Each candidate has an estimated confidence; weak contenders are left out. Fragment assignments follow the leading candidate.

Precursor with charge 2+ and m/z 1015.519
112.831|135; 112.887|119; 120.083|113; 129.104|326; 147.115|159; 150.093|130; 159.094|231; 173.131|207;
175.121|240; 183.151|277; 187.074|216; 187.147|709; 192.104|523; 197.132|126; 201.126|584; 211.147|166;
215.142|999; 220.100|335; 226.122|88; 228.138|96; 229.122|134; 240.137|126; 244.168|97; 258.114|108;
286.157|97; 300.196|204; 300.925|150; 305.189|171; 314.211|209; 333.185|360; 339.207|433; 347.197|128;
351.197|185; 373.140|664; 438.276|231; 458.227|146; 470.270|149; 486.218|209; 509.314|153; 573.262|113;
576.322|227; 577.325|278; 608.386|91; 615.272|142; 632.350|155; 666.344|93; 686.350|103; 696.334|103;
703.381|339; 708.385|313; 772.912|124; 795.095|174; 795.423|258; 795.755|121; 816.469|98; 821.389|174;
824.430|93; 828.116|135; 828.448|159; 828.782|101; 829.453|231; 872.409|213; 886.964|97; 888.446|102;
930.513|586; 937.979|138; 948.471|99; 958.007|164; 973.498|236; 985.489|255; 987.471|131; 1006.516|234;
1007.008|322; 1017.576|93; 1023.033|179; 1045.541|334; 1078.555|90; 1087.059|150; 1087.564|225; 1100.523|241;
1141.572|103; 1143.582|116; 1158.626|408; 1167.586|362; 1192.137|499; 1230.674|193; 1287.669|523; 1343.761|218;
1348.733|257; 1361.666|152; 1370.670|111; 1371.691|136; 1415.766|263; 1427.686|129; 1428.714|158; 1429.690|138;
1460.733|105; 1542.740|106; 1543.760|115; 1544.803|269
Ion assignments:
373.140 → b4
930.513 → y8
1287.669 → y11
1158.626 → y10
703.381 → y6
1045.541 → y9
1007.008 → prec-NH3++
708.385 → y12++
1544.803 → y13
1415.766 → y12
985.489 → b9
1100.523 → b10
175.121 → y1
1006.516 → prec-H2O++
829.453 → y14++
187.074 → b2
872.409 → b8
958.007 → y17++
632.350 → y5
458.227 → internal-TNLE
615.272 → b6
772.912 → y13++
258.114 → b3
686.350 → y6-NH3
816.469 → y7
286.157 → y2-H2O
886.964 → y15++
Putative peptide: DAADIEKELDNIATNLER
Confidence in the match: secure, 99%
Runners-up: none
Mods: none
Elemental formula: C84H140N24O34
Theoretical neutral mass: 2028.9964 Da
Share of listed intensity explained: 32%
Cleavages seen: 14 of 17
Measured neutral mass: 2029.023 Da
Residues the ladder does not order: T14-E17

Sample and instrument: Conditions of this sample: material: bacterial cells; medium: meat simulation medium; time: exponential growth phase. Digestion of the proteins employed trypsin. Recorded with HCD fragmentation (instrument: Q Exactive HF-X).